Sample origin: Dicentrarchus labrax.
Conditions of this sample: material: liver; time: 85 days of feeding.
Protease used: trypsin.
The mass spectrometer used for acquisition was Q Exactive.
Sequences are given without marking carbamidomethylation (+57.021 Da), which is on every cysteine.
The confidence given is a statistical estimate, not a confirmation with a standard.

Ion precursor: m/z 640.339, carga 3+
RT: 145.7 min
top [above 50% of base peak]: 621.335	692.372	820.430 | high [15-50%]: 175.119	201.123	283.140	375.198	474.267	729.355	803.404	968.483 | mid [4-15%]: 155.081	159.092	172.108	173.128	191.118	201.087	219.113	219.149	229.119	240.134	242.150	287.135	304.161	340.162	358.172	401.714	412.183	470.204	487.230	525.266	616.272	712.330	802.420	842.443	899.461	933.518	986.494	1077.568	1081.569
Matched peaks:
y1 +R 175.12
y2 +E 304.16
y3 +A 375.20
y4 +V 474.27
y5 +F 621.34
y6 +A 692.37
y7 +Q 820.43
y8 +L 933.52
y10 +GS 1077.57
b5 487.23
b6 +E 616.27
b7 +L 729.36
b8 +L 842.44
b9 +G 899.46
b10 +S 986.49
y2-NH3 287.14
y3-NH3 358.17
y7-H2O 802.42
y7-NH3 803.40
y7-H2O++ 401.71
b5-NH3 470.20
b7-NH3 712.33
b10-H2O 968.48
b11-H2O 1081.57
internal GP 155.08
internal SL-CO 173.13
internal AF-CO 191.12
internal AE 201.09
internal SL 201.12
internal AF 219.11
internal LQ 242.15
internal PGQ 283.14
internal GPGQ 340.16
internal PGQE 412.18
internal PGQEL 525.27
Likeliest peptide: FGPGQELLGSLQAFVAER, 99%
Modified residues: none
Share of listed intensity explained: 94%
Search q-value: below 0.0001
From protein: PPC domain-containing protein (LOC127368665, A0A8C4FAV6)
Protein positions: 36-53
Taxon: Dicentrarchus labrax
Observed mass: 1917.995 Da
Stretches of unproven order: F1-Q5